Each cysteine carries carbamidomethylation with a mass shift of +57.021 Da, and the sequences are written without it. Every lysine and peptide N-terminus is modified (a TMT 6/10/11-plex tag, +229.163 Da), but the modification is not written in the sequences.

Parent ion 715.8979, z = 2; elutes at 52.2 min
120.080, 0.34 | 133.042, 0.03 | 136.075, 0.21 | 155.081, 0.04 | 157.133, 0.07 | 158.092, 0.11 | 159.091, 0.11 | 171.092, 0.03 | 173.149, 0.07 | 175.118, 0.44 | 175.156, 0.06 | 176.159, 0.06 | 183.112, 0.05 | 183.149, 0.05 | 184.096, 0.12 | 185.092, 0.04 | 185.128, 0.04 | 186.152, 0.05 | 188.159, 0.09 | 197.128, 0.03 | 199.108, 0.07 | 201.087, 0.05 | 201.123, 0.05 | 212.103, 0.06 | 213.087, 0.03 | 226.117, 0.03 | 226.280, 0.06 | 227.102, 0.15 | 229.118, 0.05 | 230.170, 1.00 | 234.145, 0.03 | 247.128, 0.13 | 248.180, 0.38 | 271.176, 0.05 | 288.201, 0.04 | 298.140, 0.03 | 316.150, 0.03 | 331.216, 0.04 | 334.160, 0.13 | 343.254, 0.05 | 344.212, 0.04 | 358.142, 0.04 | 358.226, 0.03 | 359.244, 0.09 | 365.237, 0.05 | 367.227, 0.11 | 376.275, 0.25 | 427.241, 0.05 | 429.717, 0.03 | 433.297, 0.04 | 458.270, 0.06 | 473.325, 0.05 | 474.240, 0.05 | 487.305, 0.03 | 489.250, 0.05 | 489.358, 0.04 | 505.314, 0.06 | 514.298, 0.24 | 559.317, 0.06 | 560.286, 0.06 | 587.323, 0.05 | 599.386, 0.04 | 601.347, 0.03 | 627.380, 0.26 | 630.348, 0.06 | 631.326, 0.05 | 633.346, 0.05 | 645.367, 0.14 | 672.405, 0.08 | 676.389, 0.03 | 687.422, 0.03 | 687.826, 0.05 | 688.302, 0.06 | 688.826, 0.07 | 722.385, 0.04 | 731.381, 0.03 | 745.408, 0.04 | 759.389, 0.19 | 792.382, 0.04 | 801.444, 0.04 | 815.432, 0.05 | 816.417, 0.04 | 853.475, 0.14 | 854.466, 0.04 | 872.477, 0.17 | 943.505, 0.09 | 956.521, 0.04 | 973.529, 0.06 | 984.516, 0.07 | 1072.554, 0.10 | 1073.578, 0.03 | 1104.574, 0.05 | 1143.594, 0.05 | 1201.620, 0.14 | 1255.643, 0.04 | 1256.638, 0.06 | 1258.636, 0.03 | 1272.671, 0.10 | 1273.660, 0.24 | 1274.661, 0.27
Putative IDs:
- PMTAELAEALR (prob. 0.99)
Modifications: only the fixed ones; Calculated monoisotopic mass: 1429.7802 Da; Matched intensity: 31%; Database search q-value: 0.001
Fragment matches:
ion	m/z
y1	175.118
y2	288.201
y3	359.244
y6	672.405
y7	801.444
y9	973.529
y10	1104.574
b2	458.270
b3	559.317
b4	630.348
b5	759.389
b6	872.477
b7	943.505
b8	1072.554
b9	1143.594
y1-NH3	158.092
y2-NH3	271.176
y9-NH3	956.521
b6-H2O	854.466
tag ion	230.170

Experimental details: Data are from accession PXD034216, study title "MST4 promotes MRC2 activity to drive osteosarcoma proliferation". Organism: Homo sapiens. Sample details: strain: SaOS-2; material: osteosarcoma cells; tmt mix: MST4 overexpression and empty vector control, three replicates each. The sample was digested using trypsin. The measurements used Orbitrap Fusion as the mass spectrometer and HCD for fragmentation.